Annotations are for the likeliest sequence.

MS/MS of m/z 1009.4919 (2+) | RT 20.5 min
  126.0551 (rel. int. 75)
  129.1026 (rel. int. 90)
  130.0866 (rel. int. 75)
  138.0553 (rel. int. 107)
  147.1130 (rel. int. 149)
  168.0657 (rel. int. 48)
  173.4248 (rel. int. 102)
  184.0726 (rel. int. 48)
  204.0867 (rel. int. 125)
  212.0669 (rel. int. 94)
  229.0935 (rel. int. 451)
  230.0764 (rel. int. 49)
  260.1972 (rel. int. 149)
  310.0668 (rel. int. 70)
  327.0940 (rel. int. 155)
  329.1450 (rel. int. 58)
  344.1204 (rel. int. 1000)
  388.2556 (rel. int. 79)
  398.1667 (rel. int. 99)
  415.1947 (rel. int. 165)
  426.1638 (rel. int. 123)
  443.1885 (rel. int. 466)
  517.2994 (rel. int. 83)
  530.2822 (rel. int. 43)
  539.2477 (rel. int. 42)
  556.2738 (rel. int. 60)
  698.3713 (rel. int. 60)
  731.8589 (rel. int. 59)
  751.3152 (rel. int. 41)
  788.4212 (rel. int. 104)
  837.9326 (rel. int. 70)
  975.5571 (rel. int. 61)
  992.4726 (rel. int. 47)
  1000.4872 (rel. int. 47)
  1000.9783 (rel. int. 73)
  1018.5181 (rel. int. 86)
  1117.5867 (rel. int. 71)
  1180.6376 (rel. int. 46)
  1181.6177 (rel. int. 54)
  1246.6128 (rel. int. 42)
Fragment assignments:
  129.1026 y1-H2O
  130.0866 y1-NH3
  147.1130 y1
  212.0669 b2-NH3
  229.0935 b2
  230.0764 ND internal
  260.1972 y2
  327.0940 b3-NH3
  329.1450 NDV internal
  344.1204 b3
  388.2556 y4
  415.1947 a4
  426.1638 b4-NH3
  443.1885 b4
  517.2994 y5
  539.2477 b5-NH3
  556.2738 b5
  731.8589 y13²⁺
  788.4212 y7
  837.9326 y15²⁺
  1000.4872 prec-H2O²⁺
  1000.9783 prec-NH3²⁺
  1018.5181 y9
  1117.5867 y10
Matches: {"NNDVISEEVTERDEGALK": "99%"}
Mods: none
Formula: C82H136N24O35
Intensity explained: 78%
Backbone bonds with an ion: 11 of 17
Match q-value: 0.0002
Neutral mass: 2016.969 Da
Residues the ladder does not order: S6-E8, T10-E11, R12-D13, G15-A16

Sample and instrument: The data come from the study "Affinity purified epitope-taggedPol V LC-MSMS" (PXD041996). Sample source (organism): Arabidopsis thaliana. Recorded for this sample: strain: T87 cell line; material: cultured cells; genotype: stably expressing 3xFLAG-10xHis-NRPE1 and GFP; extract: anti-FLAG affinity purified Pol V complex; medium: JPL3 medium. enzyme=trypsin. Instrument used: Q Exactive. Fragmentation used: HCD.